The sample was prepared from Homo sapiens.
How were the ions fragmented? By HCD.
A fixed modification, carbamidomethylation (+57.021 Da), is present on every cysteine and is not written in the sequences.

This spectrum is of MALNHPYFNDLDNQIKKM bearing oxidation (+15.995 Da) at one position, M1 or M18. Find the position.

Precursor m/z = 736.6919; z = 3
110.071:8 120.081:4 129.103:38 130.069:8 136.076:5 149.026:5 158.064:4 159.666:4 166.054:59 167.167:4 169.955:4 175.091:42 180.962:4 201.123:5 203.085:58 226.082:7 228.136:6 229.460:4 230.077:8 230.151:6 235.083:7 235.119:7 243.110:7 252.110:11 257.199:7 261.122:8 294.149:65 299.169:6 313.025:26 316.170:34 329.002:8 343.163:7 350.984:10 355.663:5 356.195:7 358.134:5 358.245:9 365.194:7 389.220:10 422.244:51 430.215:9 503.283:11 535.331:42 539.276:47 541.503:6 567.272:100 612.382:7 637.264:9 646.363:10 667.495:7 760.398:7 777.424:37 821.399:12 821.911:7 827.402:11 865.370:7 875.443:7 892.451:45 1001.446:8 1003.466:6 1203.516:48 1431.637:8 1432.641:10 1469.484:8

M18 bears the modification, and the peptide is MALNHPYFNDLDNQIKKM(ox). y1 at 166.054, y2 at 294.149 and b5 at 567.272 can be matched with the modification on M18, but not with it on M1.

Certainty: 99%
Ions assigned: 110.07: immonium H | 120.08: immonium F | 136.08: immonium Y | 166.05: y1 | 175.09: a2 | 203.09: b2 | 228.14: int. LN | 230.08: int. ND | 230.15: y2-64 | 235.12: int. HP | 243.11: int. NQ | 252.11: int. NH | 257.20: int. KK | 261.12: int. PY | 294.15: y2 | 316.17: b3 | 343.16: int. NDL | 356.20: int. NQI | 358.13: int. DNQ | 358.25: y3-64 | 365.19: int. LNH | 389.22: y6(2+) | 422.24: y3 | 430.22: b4 | 503.28: y8(2+) | 535.33: y4 | 539.28: a5 | 567.27: b5 | 637.26: int. PYFND | 646.36: y5-17 | 760.40: y6-17 | 777.42: y6 | 821.40: y13(2+) | 827.40: b7 | 875.44: y7-17 | 892.45: y7 | 1203.52: b10 | 1431.64: b12 | 1432.64: b12 M+1